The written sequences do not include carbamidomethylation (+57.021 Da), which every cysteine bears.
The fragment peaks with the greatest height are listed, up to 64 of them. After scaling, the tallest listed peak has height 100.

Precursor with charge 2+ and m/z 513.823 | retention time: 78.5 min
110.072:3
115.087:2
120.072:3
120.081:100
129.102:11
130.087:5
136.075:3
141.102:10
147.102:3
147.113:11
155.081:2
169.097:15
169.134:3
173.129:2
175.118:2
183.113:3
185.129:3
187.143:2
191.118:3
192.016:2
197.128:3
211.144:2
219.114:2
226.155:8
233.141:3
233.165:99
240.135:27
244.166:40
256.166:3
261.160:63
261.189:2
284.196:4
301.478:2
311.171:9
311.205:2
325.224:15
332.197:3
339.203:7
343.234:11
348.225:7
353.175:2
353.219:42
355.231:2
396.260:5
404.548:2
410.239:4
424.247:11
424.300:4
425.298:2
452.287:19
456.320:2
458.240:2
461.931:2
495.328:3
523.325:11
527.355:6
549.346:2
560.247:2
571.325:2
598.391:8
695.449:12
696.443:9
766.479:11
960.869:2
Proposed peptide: LFAPAAIVPK
Match probability: 99%
Explained intensity: 86%
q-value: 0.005
Observed mass: 1025.631 Da
Termini: one end was not made by the enzyme
Peak annotations: 120.08 imm(F); 129.10 y1-H2O; 130.09 y1-NH3; 141.10 int(AP-CO); 147.11 y1; 169.10 int(AP); 169.13 int(VP-CO); 185.13 int(AI); 191.12 int(FA-CO); 197.13 int(VP); 219.11 int(FA); 226.16 y2-H2O; 233.17 a2; 240.14 int(APA); 244.17 y2; 256.17 int(AAI); 261.16 b2; 284.20 int(AIV); 311.17 int(APAA); 325.22 y3-H2O; 332.20 b3; 343.23 y3; 348.23 y7(2+); 353.22 int(PAAI); 355.23 int(AAIV); 452.29 int(PAAIV); 456.32 y4; 527.36 y5; 549.35 int(PAAIVP); 571.33 b6; 598.39 y6; 695.45 y7; 696.44 y7+i; 766.48 y8

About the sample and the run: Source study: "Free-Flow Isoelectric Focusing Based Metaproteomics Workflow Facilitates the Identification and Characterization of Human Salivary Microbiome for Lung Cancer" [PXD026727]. Proteolytic enzyme: trypsin. Mass spectrometer Q Exactive Plus, fragmentation HCD.